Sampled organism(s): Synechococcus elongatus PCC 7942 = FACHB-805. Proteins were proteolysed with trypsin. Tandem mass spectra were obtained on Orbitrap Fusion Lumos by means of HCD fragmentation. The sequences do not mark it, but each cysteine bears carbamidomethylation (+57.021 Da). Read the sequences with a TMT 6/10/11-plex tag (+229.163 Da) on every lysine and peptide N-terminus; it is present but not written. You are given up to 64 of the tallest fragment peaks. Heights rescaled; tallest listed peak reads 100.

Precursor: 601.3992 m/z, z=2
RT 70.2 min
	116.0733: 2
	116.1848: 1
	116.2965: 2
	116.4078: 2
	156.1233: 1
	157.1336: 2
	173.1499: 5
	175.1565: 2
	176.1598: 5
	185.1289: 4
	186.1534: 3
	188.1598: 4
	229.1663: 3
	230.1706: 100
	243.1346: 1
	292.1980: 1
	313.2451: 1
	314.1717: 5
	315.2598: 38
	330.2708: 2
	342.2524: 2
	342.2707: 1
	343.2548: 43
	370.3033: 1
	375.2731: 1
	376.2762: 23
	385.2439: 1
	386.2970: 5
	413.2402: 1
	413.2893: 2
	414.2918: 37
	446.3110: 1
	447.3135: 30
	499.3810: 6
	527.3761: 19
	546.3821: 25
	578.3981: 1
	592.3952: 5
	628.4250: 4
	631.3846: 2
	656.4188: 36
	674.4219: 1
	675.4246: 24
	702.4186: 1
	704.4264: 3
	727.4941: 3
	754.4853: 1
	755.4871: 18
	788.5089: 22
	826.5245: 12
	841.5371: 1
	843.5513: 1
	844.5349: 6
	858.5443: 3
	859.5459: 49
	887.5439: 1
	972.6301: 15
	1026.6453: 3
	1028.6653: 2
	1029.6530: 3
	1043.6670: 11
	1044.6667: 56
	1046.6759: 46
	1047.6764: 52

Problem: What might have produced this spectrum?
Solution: IALEVAK (confidence 99%)

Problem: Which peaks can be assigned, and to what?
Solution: 157.13 -> internal AL-CO | 185.13 -> internal AL | 230.17 -> intact tag | 243.13 -> internal LE | 314.17 -> internal ALE | 315.26 -> a1 | 343.25 -> b1 | 376.28 -> y1 | 386.30 -> a2 | 413.24 -> internal ALEV | 414.29 -> b2 | 447.31 -> y2 | 499.38 -> a3 | 527.38 -> b3 | 546.38 -> y3 | 592.40 -> prec-H2O++ | 628.43 -> a4 | 656.42 -> b4 | 675.42 -> y4 | 727.49 -> a5 | 755.49 -> b5 | 788.51 -> y5 | 826.52 -> b6 | 841.54 -> y6-H2O | 859.55 -> y6

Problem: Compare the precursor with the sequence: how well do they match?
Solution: We calculate m/z 601.3997, so the error is -0.8 ppm.